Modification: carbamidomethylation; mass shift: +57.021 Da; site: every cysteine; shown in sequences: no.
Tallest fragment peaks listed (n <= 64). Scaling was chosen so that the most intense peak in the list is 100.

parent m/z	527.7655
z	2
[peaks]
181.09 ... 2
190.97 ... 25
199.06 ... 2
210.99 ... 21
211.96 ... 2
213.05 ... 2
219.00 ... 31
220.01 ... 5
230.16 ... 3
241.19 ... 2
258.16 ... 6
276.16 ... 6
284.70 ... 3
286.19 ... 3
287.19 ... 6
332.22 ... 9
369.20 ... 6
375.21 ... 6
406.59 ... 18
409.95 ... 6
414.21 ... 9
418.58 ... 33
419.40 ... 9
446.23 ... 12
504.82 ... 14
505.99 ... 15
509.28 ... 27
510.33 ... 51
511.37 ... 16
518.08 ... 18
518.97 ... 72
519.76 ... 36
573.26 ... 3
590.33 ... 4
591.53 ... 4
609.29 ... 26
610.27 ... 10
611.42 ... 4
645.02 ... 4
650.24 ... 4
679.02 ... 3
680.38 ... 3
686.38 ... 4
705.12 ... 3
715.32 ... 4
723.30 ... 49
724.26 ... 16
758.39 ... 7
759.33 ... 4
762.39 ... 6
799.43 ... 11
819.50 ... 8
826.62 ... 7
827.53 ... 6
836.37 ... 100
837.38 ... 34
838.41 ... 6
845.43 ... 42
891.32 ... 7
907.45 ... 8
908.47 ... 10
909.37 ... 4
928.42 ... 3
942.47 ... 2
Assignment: FALNSM(ox)VEK 0.99
Molecular formula: C46H75N11O15S; Backbone bonds with an ion: 7 of 8; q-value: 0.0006; From protein: Ataxin-7-like protein 1 (ATXN7L1, Q9ULK2); Location: 490-498; Species: Homo sapiens; Precursor neutral mass: 1053.516 Da
Interpreted peaks: 836.37 is y7 | 518.97 is p-H2O^2 | 723.30 is y6 | 837.38 is y7+i | 418.58 is y7^2 | 219.00 is b2 | 609.29 is y5 | 190.97 is a2 | 724.26 is y6+i | 446.23 is b4 | 610.27 is y5+i | 908.47 is b8 | 332.22 is b3 | 907.45 is y8 | 891.32 is b8-NH3 | 375.21 is y3 | 276.16 is y2 | 258.16 is y2-H2O | 762.39 is b7-NH3 | 909.37 is b8+i | 680.38 is b6

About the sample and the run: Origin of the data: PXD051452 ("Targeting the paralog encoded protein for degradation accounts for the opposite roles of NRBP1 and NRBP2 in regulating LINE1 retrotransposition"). The material is from Homo sapiens. Sample conditions: strain: MCF-7; material: cells; extract: immunoprecipitate, in-gel trypsin digest. For digestion, trypsin was used. Low-resolution MS/MS; allow 0.5 m/z on fragment masses.